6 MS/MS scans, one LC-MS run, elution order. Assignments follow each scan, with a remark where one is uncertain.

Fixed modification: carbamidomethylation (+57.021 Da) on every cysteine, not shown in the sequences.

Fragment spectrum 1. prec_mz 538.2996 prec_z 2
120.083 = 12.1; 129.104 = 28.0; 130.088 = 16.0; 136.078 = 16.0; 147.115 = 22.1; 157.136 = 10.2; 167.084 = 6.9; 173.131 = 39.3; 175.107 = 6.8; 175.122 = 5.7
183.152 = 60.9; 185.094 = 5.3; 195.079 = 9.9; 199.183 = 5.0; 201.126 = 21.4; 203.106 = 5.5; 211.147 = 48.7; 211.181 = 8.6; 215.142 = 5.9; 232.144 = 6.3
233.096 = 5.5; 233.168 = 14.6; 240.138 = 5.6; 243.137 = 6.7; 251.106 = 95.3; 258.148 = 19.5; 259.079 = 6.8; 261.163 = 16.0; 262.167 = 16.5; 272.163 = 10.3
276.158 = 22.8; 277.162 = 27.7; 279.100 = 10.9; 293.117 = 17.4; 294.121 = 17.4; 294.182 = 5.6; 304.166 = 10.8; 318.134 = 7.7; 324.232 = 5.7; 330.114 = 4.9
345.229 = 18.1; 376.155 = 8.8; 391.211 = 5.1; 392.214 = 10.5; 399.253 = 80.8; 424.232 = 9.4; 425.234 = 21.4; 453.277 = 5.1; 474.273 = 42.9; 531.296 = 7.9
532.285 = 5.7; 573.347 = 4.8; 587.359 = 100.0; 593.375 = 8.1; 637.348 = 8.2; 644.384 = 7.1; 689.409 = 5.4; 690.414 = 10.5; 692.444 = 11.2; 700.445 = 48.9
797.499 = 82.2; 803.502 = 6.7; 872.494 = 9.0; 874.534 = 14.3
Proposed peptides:
1. DYPLIELGR [0.99]
Ions assigned:
120.083 = 12.1 unknown; 129.104 = 28.0 unknown; 130.088 = 16.0 unknown; 136.078 = 16.0 immonium Y; 147.115 = 22.1 unknown; 157.136 = 10.2 unknown; 167.084 = 6.9 unknown; 173.131 = 39.3 unknown; 175.107 = 6.8 unknown; 175.122 = 5.7 y(1)
183.152 = 60.9 internal PL-CO; 185.094 = 5.3 unknown; 195.079 = 9.9 unknown; 199.183 = 5.0 unknown; 201.126 = 21.4 unknown; 203.106 = 5.5 unknown; 211.147 = 48.7 internal PL; 211.181 = 8.6 unknown; 215.142 = 5.9 internal IE-CO; 232.144 = 6.3 y(2)
233.096 = 5.5 unknown; 233.168 = 14.6 unknown; 240.138 = 5.6 unknown; 243.137 = 6.7 internal IE; 251.106 = 95.3 a(2); 258.148 = 19.5 unknown; 259.079 = 6.8 unknown; 261.163 = 16.0 unknown; 262.167 = 16.5 unknown; 272.163 = 10.3 unknown
276.158 = 22.8 unknown; 277.162 = 27.7 unknown; 279.100 = 10.9 b(2); 293.117 = 17.4 unknown; 294.121 = 17.4 unknown; 294.182 = 5.6 y(5)²⁺; 304.166 = 10.8 unknown; 318.134 = 7.7 unknown; 324.232 = 5.7 internal PLI; 330.114 = 4.9 unknown
345.229 = 18.1 y(3); 376.155 = 8.8 b(3); 391.211 = 5.1 unknown; 392.214 = 10.5 unknown; 399.253 = 80.8 y(7)²⁺; 424.232 = 9.4 unknown; 425.234 = 21.4 unknown; 453.277 = 5.1 internal PLIE; 474.273 = 42.9 y(4); 531.296 = 7.9 unknown
532.285 = 5.7 unknown; 573.347 = 4.8 unknown; 587.359 = 100.0 y(5); 593.375 = 8.1 unknown; 637.348 = 8.2 unknown; 644.384 = 7.1 unknown; 689.409 = 5.4 unknown; 690.414 = 10.5 unknown; 692.444 = 11.2 unknown; 700.445 = 48.9 y(6)
797.499 = 82.2 y(7); 803.502 = 6.7 unknown; 872.494 = 9.0 unknown; 874.534 = 14.3 unknown

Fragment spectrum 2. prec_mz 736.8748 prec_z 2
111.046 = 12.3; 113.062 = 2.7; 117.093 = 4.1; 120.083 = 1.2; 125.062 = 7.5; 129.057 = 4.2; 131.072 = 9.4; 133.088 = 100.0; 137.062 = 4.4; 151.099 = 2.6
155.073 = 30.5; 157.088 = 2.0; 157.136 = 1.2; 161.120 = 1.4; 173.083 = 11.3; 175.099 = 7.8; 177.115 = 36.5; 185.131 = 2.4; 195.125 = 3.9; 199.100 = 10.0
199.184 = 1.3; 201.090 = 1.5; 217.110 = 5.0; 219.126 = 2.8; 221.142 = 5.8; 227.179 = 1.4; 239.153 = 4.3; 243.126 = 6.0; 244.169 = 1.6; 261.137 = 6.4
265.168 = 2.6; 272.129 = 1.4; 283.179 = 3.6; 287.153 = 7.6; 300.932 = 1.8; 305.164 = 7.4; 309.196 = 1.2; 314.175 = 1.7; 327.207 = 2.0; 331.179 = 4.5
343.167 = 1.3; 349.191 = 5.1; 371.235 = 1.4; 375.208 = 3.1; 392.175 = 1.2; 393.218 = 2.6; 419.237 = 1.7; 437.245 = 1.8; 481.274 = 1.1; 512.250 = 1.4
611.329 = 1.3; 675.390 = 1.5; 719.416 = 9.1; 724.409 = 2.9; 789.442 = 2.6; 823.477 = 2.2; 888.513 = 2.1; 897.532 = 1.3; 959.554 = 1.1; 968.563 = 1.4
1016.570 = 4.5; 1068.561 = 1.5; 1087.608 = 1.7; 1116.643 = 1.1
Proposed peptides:
1. EAGFNMVLVSSYR [0.90]
Ions assigned:
111.046 = 12.3 unknown; 113.062 = 2.7 unknown; 117.093 = 4.1 unknown; 120.083 = 1.2 immonium F; 125.062 = 7.5 unknown; 129.057 = 4.2 unknown; 131.072 = 9.4 unknown; 133.088 = 100.0 unknown; 137.062 = 4.4 unknown; 151.099 = 2.6 unknown
155.073 = 30.5 unknown; 157.088 = 2.0 unknown; 157.136 = 1.2 unknown; 161.120 = 1.4 unknown; 173.083 = 11.3 unknown; 175.099 = 7.8 unknown; 177.115 = 36.5 unknown; 185.131 = 2.4 unknown; 195.125 = 3.9 unknown; 199.100 = 10.0 unknown
199.184 = 1.3 unknown; 201.090 = 1.5 b(2); 217.110 = 5.0 unknown; 219.126 = 2.8 unknown; 221.142 = 5.8 unknown; 227.179 = 1.4 unknown; 239.153 = 4.3 unknown; 243.126 = 6.0 unknown; 244.169 = 1.6 unknown; 261.137 = 6.4 unknown
265.168 = 2.6 unknown; 272.129 = 1.4 unknown; 283.179 = 3.6 unknown; 287.153 = 7.6 unknown; 300.932 = 1.8 unknown; 305.164 = 7.4 unknown; 309.196 = 1.2 unknown; 314.175 = 1.7 unknown; 327.207 = 2.0 unknown; 331.179 = 4.5 unknown
343.167 = 1.3 unknown; 349.191 = 5.1 unknown; 371.235 = 1.4 unknown; 375.208 = 3.1 unknown; 392.175 = 1.2 unknown; 393.218 = 2.6 unknown; 419.237 = 1.7 unknown; 437.245 = 1.8 unknown; 481.274 = 1.1 unknown; 512.250 = 1.4 y(4)
611.329 = 1.3 y(5); 675.390 = 1.5 unknown; 719.416 = 9.1 unknown; 724.409 = 2.9 y(6); 789.442 = 2.6 unknown; 823.477 = 2.2 y(7); 888.513 = 2.1 unknown; 897.532 = 1.3 unknown; 959.554 = 1.1 unknown; 968.563 = 1.4 unknown
1016.570 = 4.5 unknown; 1068.561 = 1.5 y(9); 1087.608 = 1.7 unknown; 1116.643 = 1.1 unknown
Apparently also in the isolation window: IAEAAGAVAVMALER, charge 2, m/z 736.41; its peaks: b(2) 185.131, b(3) 314.175, y(7) 789.442, y(8) 888.513, y(10) 1016.570, y(11) 1087.608

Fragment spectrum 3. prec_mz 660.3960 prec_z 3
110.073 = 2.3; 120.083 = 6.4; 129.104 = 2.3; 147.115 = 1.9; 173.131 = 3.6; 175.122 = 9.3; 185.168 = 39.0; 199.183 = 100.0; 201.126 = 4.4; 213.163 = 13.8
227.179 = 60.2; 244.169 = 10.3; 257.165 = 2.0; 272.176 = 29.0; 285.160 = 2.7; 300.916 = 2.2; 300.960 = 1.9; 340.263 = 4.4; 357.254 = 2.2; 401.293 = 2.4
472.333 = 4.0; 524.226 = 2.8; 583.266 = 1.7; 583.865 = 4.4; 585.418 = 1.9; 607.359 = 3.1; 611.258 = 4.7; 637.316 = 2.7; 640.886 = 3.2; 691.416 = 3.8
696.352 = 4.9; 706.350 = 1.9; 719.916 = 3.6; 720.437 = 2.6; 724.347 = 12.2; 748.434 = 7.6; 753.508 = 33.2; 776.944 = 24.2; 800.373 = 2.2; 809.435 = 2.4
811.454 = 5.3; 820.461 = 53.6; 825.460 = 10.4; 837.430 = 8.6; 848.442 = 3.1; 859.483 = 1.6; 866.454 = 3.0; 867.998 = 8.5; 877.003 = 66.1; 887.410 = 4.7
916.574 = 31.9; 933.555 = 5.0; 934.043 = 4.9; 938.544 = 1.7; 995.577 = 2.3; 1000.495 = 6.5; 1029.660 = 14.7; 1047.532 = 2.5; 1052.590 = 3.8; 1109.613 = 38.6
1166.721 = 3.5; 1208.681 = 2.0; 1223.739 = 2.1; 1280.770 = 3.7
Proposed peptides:
1. IILSGGGTGGHIYPALALIR [0.98]
Ions assigned:
110.073 = 2.3 immonium H; 120.083 = 6.4 unknown; 129.104 = 2.3 unknown; 147.115 = 1.9 unknown; 173.131 = 3.6 internal LS-CO; 175.122 = 9.3 y(1); 185.168 = 39.0 unknown; 199.183 = 100.0 a(2); 201.126 = 4.4 internal LS; 213.163 = 13.8 unknown
227.179 = 60.2 b(2); 244.169 = 10.3 unknown; 257.165 = 2.0 unknown; 272.176 = 29.0 unknown; 285.160 = 2.7 unknown; 300.916 = 2.2 unknown; 300.960 = 1.9 unknown; 340.263 = 4.4 b(3); 357.254 = 2.2 unknown; 401.293 = 2.4 y(3)
472.333 = 4.0 y(4); 524.226 = 2.8 unknown; 583.266 = 1.7 unknown; 583.865 = 4.4 y(10)²⁺; 585.418 = 1.9 y(5); 607.359 = 3.1 unknown; 611.258 = 4.7 unknown; 637.316 = 2.7 unknown; 640.886 = 3.2 y(12)²⁺; 691.416 = 3.8 y(13)²⁺
696.352 = 4.9 unknown; 706.350 = 1.9 unknown; 719.916 = 3.6 y(14)²⁺; 720.437 = 2.6 unknown; 724.347 = 12.2 unknown; 748.434 = 7.6 y(15)²⁺; 753.508 = 33.2 y(7); 776.944 = 24.2 y(16)²⁺; 800.373 = 2.2 unknown; 809.435 = 2.4 unknown
811.454 = 5.3 y(17)-H2O²⁺; 820.461 = 53.6 y(17)²⁺; 825.460 = 10.4 unknown; 837.430 = 8.6 unknown; 848.442 = 3.1 unknown; 859.483 = 1.6 unknown; 866.454 = 3.0 unknown; 867.998 = 8.5 y(18)-H2O²⁺; 877.003 = 66.1 y(18)²⁺; 887.410 = 4.7 unknown
916.574 = 31.9 y(8); 933.555 = 5.0 y(19)²⁺; 934.043 = 4.9 unknown; 938.544 = 1.7 unknown; 995.577 = 2.3 unknown; 1000.495 = 6.5 unknown; 1029.660 = 14.7 y(9); 1047.532 = 2.5 unknown; 1052.590 = 3.8 unknown; 1109.613 = 38.6 unknown
1166.721 = 3.5 y(10); 1208.681 = 2.0 unknown; 1223.739 = 2.1 y(11); 1280.770 = 3.7 y(12)

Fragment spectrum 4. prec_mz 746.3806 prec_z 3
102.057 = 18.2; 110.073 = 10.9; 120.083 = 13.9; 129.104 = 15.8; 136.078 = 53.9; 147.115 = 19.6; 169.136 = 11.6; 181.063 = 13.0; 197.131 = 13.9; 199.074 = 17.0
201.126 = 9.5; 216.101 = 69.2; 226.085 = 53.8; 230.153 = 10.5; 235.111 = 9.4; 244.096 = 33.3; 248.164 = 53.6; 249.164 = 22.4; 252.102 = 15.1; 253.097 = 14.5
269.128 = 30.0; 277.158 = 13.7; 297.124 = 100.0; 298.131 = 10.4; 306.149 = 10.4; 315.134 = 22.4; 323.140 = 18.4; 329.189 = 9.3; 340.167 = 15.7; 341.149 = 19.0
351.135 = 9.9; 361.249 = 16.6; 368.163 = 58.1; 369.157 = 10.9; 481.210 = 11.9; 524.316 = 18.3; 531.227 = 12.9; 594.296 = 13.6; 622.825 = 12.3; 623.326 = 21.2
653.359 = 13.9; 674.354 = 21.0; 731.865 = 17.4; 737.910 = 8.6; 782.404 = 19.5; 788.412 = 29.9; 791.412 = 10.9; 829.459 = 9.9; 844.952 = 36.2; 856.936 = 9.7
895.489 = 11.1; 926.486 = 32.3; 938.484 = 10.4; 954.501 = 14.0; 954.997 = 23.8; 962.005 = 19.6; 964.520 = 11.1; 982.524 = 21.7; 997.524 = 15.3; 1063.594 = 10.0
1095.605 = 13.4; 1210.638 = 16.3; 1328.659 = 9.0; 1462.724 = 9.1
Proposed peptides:
1. ENAAYIIDHDLSLEEYITK [0.99]
Ions assigned:
102.057 = 18.2 a(1); 110.073 = 10.9 immonium H; 120.083 = 13.9 unknown; 129.104 = 15.8 y(1)-H2O; 136.078 = 53.9 immonium Y; 147.115 = 19.6 y(1); 169.136 = 11.6 unknown; 181.063 = 13.0 unknown; 197.131 = 13.9 unknown; 199.074 = 17.0 unknown
201.126 = 9.5 internal LS; 216.101 = 69.2 a(2); 226.085 = 53.8 b(2)-H2O; 230.153 = 10.5 y(2)-H2O; 235.111 = 9.4 internal AY; 244.096 = 33.3 b(2); 248.164 = 53.6 y(2); 249.164 = 22.4 internal YI-CO; 252.102 = 15.1 unknown; 253.097 = 14.5 internal DH
269.128 = 30.0 unknown; 277.158 = 13.7 internal YI; 297.124 = 100.0 b(3)-H2O; 298.131 = 10.4 unknown; 306.149 = 10.4 internal AAY; 315.134 = 22.4 b(3); 323.140 = 18.4 unknown; 329.189 = 9.3 unknown; 340.167 = 15.7 unknown; 341.149 = 19.0 unknown
351.135 = 9.9 unknown; 361.249 = 16.6 y(3); 368.163 = 58.1 b(4)-H2O; 369.157 = 10.9 unknown; 481.210 = 11.9 internal IDHD; 524.316 = 18.3 y(4); 531.227 = 12.9 b(5)-H2O; 594.296 = 13.6 unknown; 622.825 = 12.3 unknown; 623.326 = 21.2 unknown
653.359 = 13.9 y(5); 674.354 = 21.0 y(11)²⁺; 731.865 = 17.4 y(12)²⁺; 737.910 = 8.6 unknown; 782.404 = 19.5 y(6); 788.412 = 29.9 y(13)²⁺; 791.412 = 10.9 unknown; 829.459 = 9.9 unknown; 844.952 = 36.2 y(14)²⁺; 856.936 = 9.7 unknown
895.489 = 11.1 y(7); 926.486 = 32.3 y(15)²⁺; 938.484 = 10.4 unknown; 954.501 = 14.0 unknown; 954.997 = 23.8 unknown; 962.005 = 19.6 y(16)²⁺; 964.520 = 11.1 y(8)-H2O; 982.524 = 21.7 y(8); 997.524 = 15.3 y(17)²⁺; 1063.594 = 10.0 unknown
1095.605 = 13.4 y(9); 1210.638 = 16.3 y(10); 1328.659 = 9.0 unknown; 1462.724 = 9.1 y(12)

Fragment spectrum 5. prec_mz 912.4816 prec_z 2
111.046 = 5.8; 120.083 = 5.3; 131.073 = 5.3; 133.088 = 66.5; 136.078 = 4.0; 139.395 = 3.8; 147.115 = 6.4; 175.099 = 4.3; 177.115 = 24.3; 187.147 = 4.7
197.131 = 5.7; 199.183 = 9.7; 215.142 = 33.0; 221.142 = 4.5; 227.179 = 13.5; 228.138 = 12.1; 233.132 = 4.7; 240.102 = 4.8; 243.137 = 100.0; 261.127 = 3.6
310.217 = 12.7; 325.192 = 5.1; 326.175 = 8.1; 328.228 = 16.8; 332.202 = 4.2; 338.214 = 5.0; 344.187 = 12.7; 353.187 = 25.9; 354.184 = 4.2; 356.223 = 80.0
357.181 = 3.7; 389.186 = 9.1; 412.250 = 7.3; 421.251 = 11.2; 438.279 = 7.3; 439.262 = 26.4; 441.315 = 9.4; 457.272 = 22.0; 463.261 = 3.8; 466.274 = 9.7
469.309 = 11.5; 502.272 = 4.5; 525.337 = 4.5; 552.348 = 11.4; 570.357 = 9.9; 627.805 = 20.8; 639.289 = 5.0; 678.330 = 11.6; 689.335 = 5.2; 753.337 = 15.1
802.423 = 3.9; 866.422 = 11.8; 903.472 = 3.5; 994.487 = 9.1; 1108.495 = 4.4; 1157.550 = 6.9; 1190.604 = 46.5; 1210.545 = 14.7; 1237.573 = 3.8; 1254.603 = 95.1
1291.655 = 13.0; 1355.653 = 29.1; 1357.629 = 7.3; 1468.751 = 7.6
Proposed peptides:
1. IELLTPYQINMDM(+15.99)VK [0.60]
2. IELLTPYQINM(+15.99)DMVK [0.35]
Too few site-determining ions to place the modification firmly.
Ions assigned under the best match:
111.046 = 5.8 unknown; 120.083 = 5.3 unknown; 131.073 = 5.3 unknown; 133.088 = 66.5 unknown; 136.078 = 4.0 immonium Y; 139.395 = 3.8 unknown; 147.115 = 6.4 y(1); 175.099 = 4.3 unknown; 177.115 = 24.3 unknown; 187.147 = 4.7 unknown
197.131 = 5.7 unknown; 199.183 = 9.7 internal LL-CO; 215.142 = 33.0 a(2); 221.142 = 4.5 unknown; 227.179 = 13.5 internal LL; 228.138 = 12.1 internal IN; 233.132 = 4.7 internal PY-CO; 240.102 = 4.8 unknown; 243.137 = 100.0 b(2); 261.127 = 3.6 internal PY
310.217 = 12.7 unknown; 325.192 = 5.1 unknown; 326.175 = 8.1 unknown; 328.228 = 16.8 a(3); 332.202 = 4.2 unknown; 338.214 = 5.0 b(3)-H2O; 344.187 = 12.7 unknown; 353.187 = 25.9 unknown; 354.184 = 4.2 unknown; 356.223 = 80.0 b(3)
357.181 = 3.7 unknown; 389.186 = 9.1 internal PYQ; 412.250 = 7.3 unknown; 421.251 = 11.2 unknown; 438.279 = 7.3 unknown; 439.262 = 26.4 unknown; 441.315 = 9.4 a(4); 457.272 = 22.0 internal ELLT; 463.261 = 3.8 unknown; 466.274 = 9.7 unknown
469.309 = 11.5 b(4); 502.272 = 4.5 internal PYQI; 525.337 = 4.5 unknown; 552.348 = 11.4 b(5)-H2O; 570.357 = 9.9 b(5); 627.805 = 20.8 y(10)²⁺; 639.289 = 5.0 y(5); 678.330 = 11.6 y(11)²⁺; 689.335 = 5.2 y(6)-CH4SO; 753.337 = 15.1 y(6)
802.423 = 3.9 y(7)-CH4SO; 866.422 = 11.8 y(7); 903.472 = 3.5 prec-H2O²⁺; 994.487 = 9.1 y(8); 1108.495 = 4.4 unknown; 1157.550 = 6.9 y(9); 1190.604 = 46.5 y(10)-CH4SO; 1210.545 = 14.7 unknown; 1237.573 = 3.8 y(10)-NH3; 1254.603 = 95.1 y(10)
1291.655 = 13.0 y(11)-CH4SO; 1355.653 = 29.1 y(11); 1357.629 = 7.3 unknown; 1468.751 = 7.6 unknown

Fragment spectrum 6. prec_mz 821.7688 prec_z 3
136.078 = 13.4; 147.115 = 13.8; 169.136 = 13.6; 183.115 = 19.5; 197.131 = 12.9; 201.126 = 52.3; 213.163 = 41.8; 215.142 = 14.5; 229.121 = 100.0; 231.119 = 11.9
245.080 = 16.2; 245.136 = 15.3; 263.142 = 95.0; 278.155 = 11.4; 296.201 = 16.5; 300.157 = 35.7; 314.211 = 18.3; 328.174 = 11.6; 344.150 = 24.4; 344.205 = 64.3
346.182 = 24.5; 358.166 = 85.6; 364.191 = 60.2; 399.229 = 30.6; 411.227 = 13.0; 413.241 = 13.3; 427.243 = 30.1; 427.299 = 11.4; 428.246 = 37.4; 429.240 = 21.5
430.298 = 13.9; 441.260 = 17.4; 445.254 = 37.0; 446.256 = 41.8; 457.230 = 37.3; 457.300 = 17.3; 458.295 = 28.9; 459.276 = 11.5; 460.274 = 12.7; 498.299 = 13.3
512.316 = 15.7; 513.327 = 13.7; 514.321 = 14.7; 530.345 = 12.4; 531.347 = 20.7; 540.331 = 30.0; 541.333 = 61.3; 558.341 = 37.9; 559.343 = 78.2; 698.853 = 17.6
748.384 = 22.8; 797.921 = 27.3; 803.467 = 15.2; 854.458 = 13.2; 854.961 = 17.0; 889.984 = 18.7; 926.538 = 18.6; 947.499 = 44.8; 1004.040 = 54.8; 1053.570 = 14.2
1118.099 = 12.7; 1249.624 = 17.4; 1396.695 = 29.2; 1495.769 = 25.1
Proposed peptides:
1. LDEVIDALVVFDQTEKLEQMK [0.90]
Ions assigned:
136.078 = 13.4 unknown; 147.115 = 13.8 y(1); 169.136 = 13.6 unknown; 183.115 = 19.5 unknown; 197.131 = 12.9 unknown; 201.126 = 52.3 a(2); 213.163 = 41.8 unknown; 215.142 = 14.5 unknown; 229.121 = 100.0 b(2); 231.119 = 11.9 unknown
245.080 = 16.2 unknown; 245.136 = 15.3 unknown; 263.142 = 95.0 unknown; 278.155 = 11.4 y(2); 296.201 = 16.5 unknown; 300.157 = 35.7 internal IDA; 314.211 = 18.3 unknown; 328.174 = 11.6 unknown; 344.150 = 24.4 internal DEV; 344.205 = 64.3 unknown
346.182 = 24.5 unknown; 358.166 = 85.6 b(3); 364.191 = 60.2 unknown; 399.229 = 30.6 internal VIDA; 411.227 = 13.0 unknown; 413.241 = 13.3 unknown; 427.243 = 30.1 unknown; 427.299 = 11.4 unknown; 428.246 = 37.4 unknown; 429.240 = 21.5 a(4)
430.298 = 13.9 unknown; 441.260 = 17.4 unknown; 445.254 = 37.0 unknown; 446.256 = 41.8 unknown; 457.230 = 37.3 b(4); 457.300 = 17.3 unknown; 458.295 = 28.9 unknown; 459.276 = 11.5 unknown; 460.274 = 12.7 unknown; 498.299 = 13.3 unknown
512.316 = 15.7 unknown; 513.327 = 13.7 unknown; 514.321 = 14.7 unknown; 530.345 = 12.4 unknown; 531.347 = 20.7 unknown; 540.331 = 30.0 unknown; 541.333 = 61.3 unknown; 558.341 = 37.9 unknown; 559.343 = 78.2 unknown; 698.853 = 17.6 y(11)²⁺
748.384 = 22.8 y(12)²⁺; 797.921 = 27.3 y(13)²⁺; 803.467 = 15.2 unknown; 854.458 = 13.2 y(14)²⁺; 854.961 = 17.0 y(14)²⁺ 13C; 889.984 = 18.7 y(15)²⁺; 926.538 = 18.6 unknown; 947.499 = 44.8 y(16)²⁺; 1004.040 = 54.8 y(17)²⁺; 1053.570 = 14.2 y(18)²⁺
1118.099 = 12.7 y(19)²⁺; 1249.624 = 17.4 y(10); 1396.695 = 29.2 y(11); 1495.769 = 25.1 y(12)

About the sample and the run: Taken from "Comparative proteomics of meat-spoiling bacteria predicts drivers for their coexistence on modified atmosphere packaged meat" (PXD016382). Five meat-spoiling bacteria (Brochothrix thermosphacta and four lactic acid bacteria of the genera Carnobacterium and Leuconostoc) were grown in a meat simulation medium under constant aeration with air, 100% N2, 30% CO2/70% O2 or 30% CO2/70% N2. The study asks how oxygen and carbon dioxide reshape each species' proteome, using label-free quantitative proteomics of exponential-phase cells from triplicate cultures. Protease used: trypsin. Peptides were fragmented with HCD and the spectra were recorded on Q Exactive HF-X.